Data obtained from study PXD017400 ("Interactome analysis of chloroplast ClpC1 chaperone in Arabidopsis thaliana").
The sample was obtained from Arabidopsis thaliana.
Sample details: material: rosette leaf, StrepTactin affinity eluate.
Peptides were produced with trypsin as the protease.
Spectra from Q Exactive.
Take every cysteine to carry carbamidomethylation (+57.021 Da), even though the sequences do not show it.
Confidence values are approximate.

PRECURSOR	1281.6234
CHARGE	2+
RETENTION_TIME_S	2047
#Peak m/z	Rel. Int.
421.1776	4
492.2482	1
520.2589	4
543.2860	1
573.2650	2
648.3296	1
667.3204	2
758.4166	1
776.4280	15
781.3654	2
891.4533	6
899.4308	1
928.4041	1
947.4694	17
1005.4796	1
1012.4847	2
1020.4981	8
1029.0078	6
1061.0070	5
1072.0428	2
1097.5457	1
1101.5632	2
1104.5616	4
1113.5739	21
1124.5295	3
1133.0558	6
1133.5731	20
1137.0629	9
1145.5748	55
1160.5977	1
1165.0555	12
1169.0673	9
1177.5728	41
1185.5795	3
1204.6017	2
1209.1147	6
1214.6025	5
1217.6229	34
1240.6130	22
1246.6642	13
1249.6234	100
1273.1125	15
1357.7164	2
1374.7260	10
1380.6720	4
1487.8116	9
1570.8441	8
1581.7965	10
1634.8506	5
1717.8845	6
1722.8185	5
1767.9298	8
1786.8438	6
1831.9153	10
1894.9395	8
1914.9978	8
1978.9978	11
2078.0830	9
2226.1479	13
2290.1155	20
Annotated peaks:
776.4280	y(7)
891.4533	y(8)
1020.4981	y(9)
1133.5731	y(10)
1246.6642	y(11)
1374.7260	y(12)
1487.8116	y(13)
1634.8506	y(14)
1177.5728	y(20)++
421.1776	b(4)
520.2589	b(5)
667.3204	b(6)
781.3654	b(7)
928.4041	b(8)
1165.0555	b(20)++
758.4166	y(7)-H2O
1357.7164	y(12)-NH3
1570.8441	y(14)-CH4SO
1717.8845	y(15)-CH4SO
1831.9153	y(16)-CH4SO
1978.9978	y(17)-CH4SO
1145.5748	y(20)-CH4SO++
1169.0673	y(20)-NH3++
1124.5295	b(10)-CH4SO
1722.8185	b(15)-CH4SO
1249.6234	prec-CH4SO++
1273.1125	prec-NH3++
573.2650	internal-PDVFN
ID: AHPDVFNM[+15.9949]M[+15.9949]LQILEDGRLTDSK
P(correct): 99%
Mods: oxidation on M8 and oxidation on M9
Precursor mass error: +2.7 ppm
Share of listed intensity explained: 61%